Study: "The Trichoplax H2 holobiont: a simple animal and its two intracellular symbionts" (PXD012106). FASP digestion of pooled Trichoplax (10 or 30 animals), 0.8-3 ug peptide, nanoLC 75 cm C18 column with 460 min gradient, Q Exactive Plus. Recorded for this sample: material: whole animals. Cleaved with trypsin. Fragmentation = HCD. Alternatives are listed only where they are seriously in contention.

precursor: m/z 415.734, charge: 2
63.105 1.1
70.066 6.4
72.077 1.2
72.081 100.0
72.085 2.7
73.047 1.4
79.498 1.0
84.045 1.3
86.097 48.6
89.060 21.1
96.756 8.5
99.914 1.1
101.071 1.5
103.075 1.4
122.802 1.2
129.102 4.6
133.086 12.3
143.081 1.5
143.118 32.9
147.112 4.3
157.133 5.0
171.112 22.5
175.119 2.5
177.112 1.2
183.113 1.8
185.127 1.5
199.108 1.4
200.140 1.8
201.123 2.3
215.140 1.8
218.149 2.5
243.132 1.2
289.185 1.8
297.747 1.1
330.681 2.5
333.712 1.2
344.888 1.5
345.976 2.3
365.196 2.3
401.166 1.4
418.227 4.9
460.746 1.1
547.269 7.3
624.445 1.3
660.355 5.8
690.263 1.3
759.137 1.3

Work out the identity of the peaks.
y1	147.112
y2	218.149
y3	289.185
y4	418.227
y5	547.269
y6	660.355
y6++	330.681
b2	171.112
y1-H2O	129.102
y2-H2O	200.140
y2-NH3	201.123
a2	143.118
int AA	143.081
int AI-CO	157.133
int AI	185.127
int IE-CO	215.140
int IE	243.132
int EEAA	401.166
immonium V	72.081
immonium E-H2O	84.045
immonium L/I	86.097

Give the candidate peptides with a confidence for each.
VAIEEAAK
Conf.: very strong

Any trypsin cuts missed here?
Zero.

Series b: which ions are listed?
b2.